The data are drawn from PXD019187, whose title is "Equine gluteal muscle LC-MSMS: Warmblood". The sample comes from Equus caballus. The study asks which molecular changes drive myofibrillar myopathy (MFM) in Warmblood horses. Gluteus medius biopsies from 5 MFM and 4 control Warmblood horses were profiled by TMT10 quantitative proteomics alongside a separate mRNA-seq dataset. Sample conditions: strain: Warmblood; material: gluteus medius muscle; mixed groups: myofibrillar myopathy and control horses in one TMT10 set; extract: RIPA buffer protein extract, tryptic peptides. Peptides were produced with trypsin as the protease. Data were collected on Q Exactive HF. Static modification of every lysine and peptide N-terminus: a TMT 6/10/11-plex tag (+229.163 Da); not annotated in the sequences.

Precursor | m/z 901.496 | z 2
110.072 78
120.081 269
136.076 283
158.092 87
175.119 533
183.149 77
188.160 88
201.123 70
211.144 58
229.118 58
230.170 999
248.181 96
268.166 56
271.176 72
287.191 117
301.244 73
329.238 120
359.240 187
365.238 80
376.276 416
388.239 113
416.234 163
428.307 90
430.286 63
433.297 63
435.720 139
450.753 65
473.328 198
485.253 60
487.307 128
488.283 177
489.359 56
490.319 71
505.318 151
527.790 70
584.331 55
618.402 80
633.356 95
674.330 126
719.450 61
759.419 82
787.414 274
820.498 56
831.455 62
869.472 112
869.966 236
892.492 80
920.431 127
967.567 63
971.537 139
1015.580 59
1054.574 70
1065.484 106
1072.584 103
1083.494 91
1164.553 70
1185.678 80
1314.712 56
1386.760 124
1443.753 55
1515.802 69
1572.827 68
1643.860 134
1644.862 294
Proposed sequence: GEGGSGLLATIEEAIR
Estimated probability: 0.99
PTMs: only the fixed ones
Molecular formula: C74[13C]4H133N20[15N]O27
Theoretical neutral mass: 1800.9784 Da
Cleavages seen: 10 of 15
Measured neutral mass: 1800.977 Da
Order not shown by the fragments: G3-G6, L8-A9, A14-I15
Ion assignments:
230.17  tag ion
175.12  y1
787.41  b7
359.24  y3
488.28  y4
416.23  b2
971.54  b9
674.33  b6
1386.76  y14
287.19  b1
388.24  a2
1072.58  b10
158.09  y1-NH3
759.42  a7
892.49  precursor-H2O 2+
1185.68  b11
271.18  y2-NH3
1054.57  b10-H2O
1515.80  y15
831.46  y7
1015.58  y9
1314.71  b12
1443.75  b13